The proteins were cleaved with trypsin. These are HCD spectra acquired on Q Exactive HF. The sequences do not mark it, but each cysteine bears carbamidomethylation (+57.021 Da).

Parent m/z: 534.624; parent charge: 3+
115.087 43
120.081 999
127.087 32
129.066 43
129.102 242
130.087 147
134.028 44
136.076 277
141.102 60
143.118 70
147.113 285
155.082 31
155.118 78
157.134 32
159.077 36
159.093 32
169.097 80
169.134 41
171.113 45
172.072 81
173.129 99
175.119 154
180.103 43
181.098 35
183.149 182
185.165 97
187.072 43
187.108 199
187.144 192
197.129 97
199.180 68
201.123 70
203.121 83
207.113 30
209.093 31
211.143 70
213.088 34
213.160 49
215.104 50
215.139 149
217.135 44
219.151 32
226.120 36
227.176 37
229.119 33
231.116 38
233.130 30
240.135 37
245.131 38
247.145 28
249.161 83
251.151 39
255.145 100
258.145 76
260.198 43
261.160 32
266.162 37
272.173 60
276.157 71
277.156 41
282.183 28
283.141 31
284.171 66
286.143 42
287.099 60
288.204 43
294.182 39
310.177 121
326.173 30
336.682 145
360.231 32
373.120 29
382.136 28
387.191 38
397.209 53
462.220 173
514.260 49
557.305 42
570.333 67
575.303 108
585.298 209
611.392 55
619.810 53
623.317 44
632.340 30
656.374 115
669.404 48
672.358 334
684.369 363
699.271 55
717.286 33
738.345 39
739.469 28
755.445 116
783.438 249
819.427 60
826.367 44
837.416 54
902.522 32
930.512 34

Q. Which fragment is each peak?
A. y1 (147.113), y2 (276.157), y4 (462.220), y5 (575.303), y6 (672.358), y6^2+ (336.682), y7 (819.427), b4 (514.260), b5 (585.298), b6 (684.369), b7 (783.438), b8 (930.512), y1-18 (129.102), y1-17 (130.087), y2-18 (258.145), y3-18 (387.191), a5 (557.305), a6 (656.374), a7 (755.445), int(PIGE) (397.209), imm F (120.081)

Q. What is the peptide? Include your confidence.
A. ERVEAVVFPIGEEK 0.98

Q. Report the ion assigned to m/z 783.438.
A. The peak at m/z 783.438 comes from b7, that is, the first 7 residues (ERVEAVV), charge 1+.

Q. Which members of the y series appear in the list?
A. y1, y2, y4, y5, y6 and y7.

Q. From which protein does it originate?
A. TBC1 domain family member 23 (tbc-1, Q93534, Caenorhabditis elegans), residues 467 to 480.

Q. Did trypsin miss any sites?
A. The peptide has 1, after R2.